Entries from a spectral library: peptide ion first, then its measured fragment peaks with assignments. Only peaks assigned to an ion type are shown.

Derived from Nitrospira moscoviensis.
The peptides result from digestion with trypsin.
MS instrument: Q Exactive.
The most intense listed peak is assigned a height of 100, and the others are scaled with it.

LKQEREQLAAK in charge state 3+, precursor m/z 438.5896
101.072	2	imm Q
101.108	2	imm K
129.103	100	y1-18
130.087	19	y1-17
147.113	20	y1
200.140	4	y2-18
201.124	1	y2-17
218.150	12	y2
225.160	2	b2-17
242.187	3	b2
289.188	5	y3
370.244	1	b3
402.270	1	y4
448.239	1	b7-17^2
456.746	2	b7^2
472.760	2	y8^2
499.293	2	b4
527.785	3	y9-18^2
528.281	5	y9-17^2
536.792	10	y9^2
543.253	2	internal-QERE
592.324	1	y10-17^2
600.838	7	y10^2
912.475	2	b7
1054.547	1	y9-18
1072.562	1	y9
P(correct): 99%